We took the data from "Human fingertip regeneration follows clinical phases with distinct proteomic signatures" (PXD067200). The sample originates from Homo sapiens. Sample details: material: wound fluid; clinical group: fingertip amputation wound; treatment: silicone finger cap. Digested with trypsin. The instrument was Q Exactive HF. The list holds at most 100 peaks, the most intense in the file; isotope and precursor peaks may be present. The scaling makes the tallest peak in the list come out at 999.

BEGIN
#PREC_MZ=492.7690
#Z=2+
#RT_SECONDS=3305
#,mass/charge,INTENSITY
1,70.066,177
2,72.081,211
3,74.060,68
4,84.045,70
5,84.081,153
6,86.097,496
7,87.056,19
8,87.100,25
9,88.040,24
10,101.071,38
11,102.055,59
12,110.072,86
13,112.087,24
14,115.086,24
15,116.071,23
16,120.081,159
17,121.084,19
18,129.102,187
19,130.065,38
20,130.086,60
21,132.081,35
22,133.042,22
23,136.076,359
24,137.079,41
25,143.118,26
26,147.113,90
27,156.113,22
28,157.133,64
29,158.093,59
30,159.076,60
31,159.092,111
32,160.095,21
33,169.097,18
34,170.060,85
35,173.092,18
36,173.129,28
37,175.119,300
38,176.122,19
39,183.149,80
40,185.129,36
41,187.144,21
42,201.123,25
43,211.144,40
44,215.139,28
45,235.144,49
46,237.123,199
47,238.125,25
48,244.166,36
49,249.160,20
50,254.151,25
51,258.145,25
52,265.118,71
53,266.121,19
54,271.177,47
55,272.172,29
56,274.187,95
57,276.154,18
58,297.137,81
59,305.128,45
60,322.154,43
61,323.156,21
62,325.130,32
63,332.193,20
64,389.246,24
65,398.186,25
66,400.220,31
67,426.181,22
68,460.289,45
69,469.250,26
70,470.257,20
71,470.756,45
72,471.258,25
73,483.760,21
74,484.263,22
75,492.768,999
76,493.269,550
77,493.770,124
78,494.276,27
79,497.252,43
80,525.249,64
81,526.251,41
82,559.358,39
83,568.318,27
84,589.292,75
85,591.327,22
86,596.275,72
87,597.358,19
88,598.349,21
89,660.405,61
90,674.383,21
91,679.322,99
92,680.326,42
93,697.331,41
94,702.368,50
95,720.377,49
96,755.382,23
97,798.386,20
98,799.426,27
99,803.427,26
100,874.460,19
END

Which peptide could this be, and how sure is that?
C(cam)VPAPATLR
Confidence in the match: high

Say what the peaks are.
- 70.066: imm(P)
- 72.081: imm(V)
- 74.060: imm(T)
- 86.097: imm(L/I)
- 87.100: imm(L/I) M+1
- 112.087: imm(R-17)
- 133.042: a1
- 158.093: y1-17
- 175.119: y1
- 176.122: y1 M+1
- 271.177: y2-17
- 389.246: y3
- 460.289: y4
- 483.760: prec-18^2
- 484.263: prec-17^2
- 492.768: prec^2
- 493.269: prec^2 M+1
- 493.770: prec^2 M+2
- 494.276: prec^2 M+3
- 497.252: a5
- 525.249: b5
- 526.251: b5 M+1
- 596.275: b6
- 679.322: b7-18
- 680.326: b7-18 M+1
- 697.331: b7